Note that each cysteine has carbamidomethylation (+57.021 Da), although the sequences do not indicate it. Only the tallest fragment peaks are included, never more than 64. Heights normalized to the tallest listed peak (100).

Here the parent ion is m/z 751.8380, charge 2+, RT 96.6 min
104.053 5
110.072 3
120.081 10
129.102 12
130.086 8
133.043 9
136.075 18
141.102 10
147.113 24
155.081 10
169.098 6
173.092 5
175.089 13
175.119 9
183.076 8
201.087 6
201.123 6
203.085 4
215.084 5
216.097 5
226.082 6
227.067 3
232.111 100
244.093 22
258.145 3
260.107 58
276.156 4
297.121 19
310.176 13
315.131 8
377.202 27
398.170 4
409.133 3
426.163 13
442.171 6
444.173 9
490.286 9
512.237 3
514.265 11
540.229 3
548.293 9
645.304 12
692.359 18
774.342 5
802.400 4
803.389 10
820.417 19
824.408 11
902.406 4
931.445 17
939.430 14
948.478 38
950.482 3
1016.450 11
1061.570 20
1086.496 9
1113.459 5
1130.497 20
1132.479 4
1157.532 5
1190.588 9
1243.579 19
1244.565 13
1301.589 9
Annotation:
- 147.113: y1 +K
- 310.176: y2 +Y
- 514.265: y4 +GF
- 645.304: y5 +M
- 774.342: y6 +E
- 902.406: y7 +Q
- 1016.450: y8 +N
- 1130.497: y9 +N
- 1243.579: y10 +I
- 260.107: b2 +CV
- 129.102: y1-H2O
- 130.086: y1-NH3
- 1113.459: y9-NH3
- 133.043: a1
- 232.111: a2
- 104.053: immonium M
- 120.081: immonium F
- 136.075: immonium Y
Likeliest peptide: CVINNQEMGFYK, 0.99
PTMs: only the fixed ones | Calculated monoisotopic mass: 1501.6694 Da | Bond coverage: 9 of 11 | Source protein: Spectrin beta chain, non-erythrocytic 1 (Sptbn1, Q62261) | Taxon: Mus musculus | Precursor neutral mass: 1501.661 Da | Residues whose order the peaks leave open: C1-V2, G9-F10

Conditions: Sample source (organism): Mus musculus. Sample details: material: whole brain lysate immunoprecipitate; treatment: control IgG IP; extract: gel plug in-gel tryptic digest. The digestion used trypsin. Instrument = Q Exactive Plus; fragmentation = HCD.